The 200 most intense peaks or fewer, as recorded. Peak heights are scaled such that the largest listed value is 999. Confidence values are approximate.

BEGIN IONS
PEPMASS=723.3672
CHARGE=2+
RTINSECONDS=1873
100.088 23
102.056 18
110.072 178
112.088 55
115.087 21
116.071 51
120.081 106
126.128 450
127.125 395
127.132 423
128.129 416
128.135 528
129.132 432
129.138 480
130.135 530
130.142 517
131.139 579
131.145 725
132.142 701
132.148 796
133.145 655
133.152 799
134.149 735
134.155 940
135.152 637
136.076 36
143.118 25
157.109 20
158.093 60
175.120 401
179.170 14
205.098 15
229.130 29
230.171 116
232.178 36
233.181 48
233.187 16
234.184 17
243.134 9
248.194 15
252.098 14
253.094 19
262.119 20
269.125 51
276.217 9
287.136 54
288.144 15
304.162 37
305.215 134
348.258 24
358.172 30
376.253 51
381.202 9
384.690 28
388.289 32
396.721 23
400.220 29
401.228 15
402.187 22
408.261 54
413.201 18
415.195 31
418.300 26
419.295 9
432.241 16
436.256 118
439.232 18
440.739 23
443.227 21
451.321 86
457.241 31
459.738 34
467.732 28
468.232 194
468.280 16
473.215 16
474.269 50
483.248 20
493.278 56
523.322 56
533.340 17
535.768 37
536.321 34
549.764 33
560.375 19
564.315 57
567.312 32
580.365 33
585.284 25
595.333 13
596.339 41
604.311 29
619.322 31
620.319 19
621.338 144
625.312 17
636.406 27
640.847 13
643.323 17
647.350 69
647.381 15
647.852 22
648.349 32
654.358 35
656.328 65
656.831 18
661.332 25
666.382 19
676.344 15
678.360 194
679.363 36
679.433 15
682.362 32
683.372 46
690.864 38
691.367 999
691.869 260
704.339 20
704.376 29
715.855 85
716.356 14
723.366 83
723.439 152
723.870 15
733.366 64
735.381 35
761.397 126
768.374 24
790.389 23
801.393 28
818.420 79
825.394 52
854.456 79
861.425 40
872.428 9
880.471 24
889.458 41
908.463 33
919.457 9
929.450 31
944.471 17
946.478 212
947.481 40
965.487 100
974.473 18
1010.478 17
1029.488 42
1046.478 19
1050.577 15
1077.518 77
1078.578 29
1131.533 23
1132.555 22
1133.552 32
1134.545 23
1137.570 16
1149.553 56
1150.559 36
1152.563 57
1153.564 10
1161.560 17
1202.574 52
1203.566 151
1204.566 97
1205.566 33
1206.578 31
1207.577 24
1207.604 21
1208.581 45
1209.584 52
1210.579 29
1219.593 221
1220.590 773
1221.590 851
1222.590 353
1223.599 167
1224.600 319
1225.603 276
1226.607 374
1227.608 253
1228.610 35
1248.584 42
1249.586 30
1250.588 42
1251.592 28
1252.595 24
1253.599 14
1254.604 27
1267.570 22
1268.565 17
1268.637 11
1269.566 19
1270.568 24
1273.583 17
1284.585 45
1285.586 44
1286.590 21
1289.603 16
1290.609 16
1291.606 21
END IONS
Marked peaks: y(1) +R 175.120 | y(2) +E 304.162 | y(4) +GL 474.269 | y(6) +GF 678.360 | y(7)²⁺ +M(ox) 413.201 | y(10) +GAG 1010.478 | b(1) +(tmtpro)-M 436.256 | b(2) +G 493.278 | b(3) +A 564.315 | b(4) +G 621.338 | b(5) +M(ox) 768.374 | b(6) +G 825.394 | b(8) +FG 1029.488 | y(1)-H2O 157.109 | y(1)-NH3 158.093 | y(2)-NH3 287.136 | y(3)-NH3 400.220 | y(4)-NH3 457.241 | y(5)-NH3 604.311 | y(6)-NH3 661.332 | y(7)-CH4SO 761.397 | y(7)-CH4SO²⁺ 381.202 | y(8)-CH4SO 818.420 | y(9)-CH4SO 889.458 | y(10)-CH4SO 946.478 | b(5)-CH4SO 704.376 | b(7)-CH4SO 908.463 | b(8)-CH4SO 965.487 | b(9)-CH4SO 1078.578 | a(1) 408.261 | a(3) 536.321 | precursor-CH4SO²⁺ 691.367 | precursor²⁺ 723.366 | immonium E 102.056 | immonium R-NH3 112.088 | immonium F 120.081 | cleaved tag 305.215 | reporter ion 126.128 | reporter ion 127.125 | reporter ion 127.132 | reporter ion 128.129 | reporter ion 128.135 | reporter ion 129.132 | reporter ion 129.138 | reporter ion 130.135 | reporter ion 130.142 | reporter ion 131.139 | reporter ion 131.145 | reporter ion 132.142 | reporter ion 132.148 | reporter ion 133.145 | reporter ion 133.152 | reporter ion 134.149 | reporter ion 134.155 | reporter ion 135.152 | y(6)+i 679.363 | precursor-CH4SO²⁺+i 691.869 | precursor²⁺+i 723.870 | y(10)-CH4SO+i 947.481
Ranked matches:
- (tmtpro)-MGAGM(ox)GFGLER (confidence 99%)
Mods: a TMTpro tag on the N-terminus and oxidation on M5 | Formula: C55[13C]7H101N15[15N]2O18S2 | Monoisotopic mass: 1444.7127 Da | Mass error: +4.9 ppm | Backbone bonds with an ion: 10 of 10 | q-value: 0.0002 | From protein: Heterogeneous nuclear ribonucleoprotein M (Hnrnpm, Q9D0E1) | Protein's organism: Mus musculus | Order not shown by the fragments: none

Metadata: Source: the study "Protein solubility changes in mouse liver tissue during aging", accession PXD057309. The biological material was derived from Mus musculus. The sample: run type: fraction series; material: liver; fraction: 40. The sample was digested using trypsin. Instrument used: Orbitrap Exploris 480. Fragmentation used: HCD.